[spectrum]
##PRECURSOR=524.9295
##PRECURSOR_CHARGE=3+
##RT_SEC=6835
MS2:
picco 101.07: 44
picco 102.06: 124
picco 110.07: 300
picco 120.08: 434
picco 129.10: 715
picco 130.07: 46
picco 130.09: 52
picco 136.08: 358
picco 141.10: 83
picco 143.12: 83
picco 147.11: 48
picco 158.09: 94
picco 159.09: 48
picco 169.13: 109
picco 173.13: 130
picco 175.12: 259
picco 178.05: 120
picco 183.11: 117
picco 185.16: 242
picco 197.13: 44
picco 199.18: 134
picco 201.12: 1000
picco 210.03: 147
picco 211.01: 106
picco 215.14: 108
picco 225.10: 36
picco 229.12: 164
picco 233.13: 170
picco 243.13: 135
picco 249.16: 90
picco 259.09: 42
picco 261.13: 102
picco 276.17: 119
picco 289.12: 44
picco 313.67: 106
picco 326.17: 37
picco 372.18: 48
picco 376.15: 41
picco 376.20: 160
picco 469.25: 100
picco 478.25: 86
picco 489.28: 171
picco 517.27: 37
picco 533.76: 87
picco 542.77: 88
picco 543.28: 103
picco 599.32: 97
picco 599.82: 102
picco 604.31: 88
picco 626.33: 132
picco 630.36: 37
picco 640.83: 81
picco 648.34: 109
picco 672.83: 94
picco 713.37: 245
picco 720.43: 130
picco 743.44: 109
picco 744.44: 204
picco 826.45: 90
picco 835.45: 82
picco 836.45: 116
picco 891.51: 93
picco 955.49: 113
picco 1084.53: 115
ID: DIM[Oxidation]LEELSHLSNR
How sure: 99%
Also possible: -
Elemental formula: C65H109N19O24S; Calculated monoisotopic mass: 1571.7614 Da; Mass error: +3.4 ppm; Bond coverage: 10 of 12; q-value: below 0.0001; Source protein: Myozenin-2 (MYOZ2, Q9NPC6); Species: Homo sapiens; Stretches of unproven order: D1-I2, S11-N12
Ion assignments: 102.06 = immonium E; 110.07 = immonium H; 158.09 = y1-NH3; 175.12 = y1; 201.12 = a2; 229.12 = b2; 313.67 = y5^2+; 372.18 = int LEE; 376.15 = b3; 376.20 = y3; 469.25 = y8-H2O^2+; 478.25 = y8^2+; 489.28 = y4; 533.76 = y9-H2O^2+; 542.77 = y9^2+; 543.28 = y9^2+ iso1; 599.32 = y10^2+; 599.82 = y10^2+ iso1; 626.33 = y5; 640.83 = y11-CH4SO^2+; 672.83 = y11^2+; 713.37 = y6; 826.45 = y7; 955.49 = y8; 1084.53 = y9

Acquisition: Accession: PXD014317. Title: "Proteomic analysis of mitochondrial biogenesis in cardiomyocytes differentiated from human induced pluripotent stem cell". Species in the dataset: Homo sapiens and Mus musculus. Recorded for this sample: material: iPSC-derived cardiomyocytes; time: day 39 of differentiation; extract: mitochondria-enriched protein extract. Cleaved with trypsin. Acquisition instrument: Q Exactive.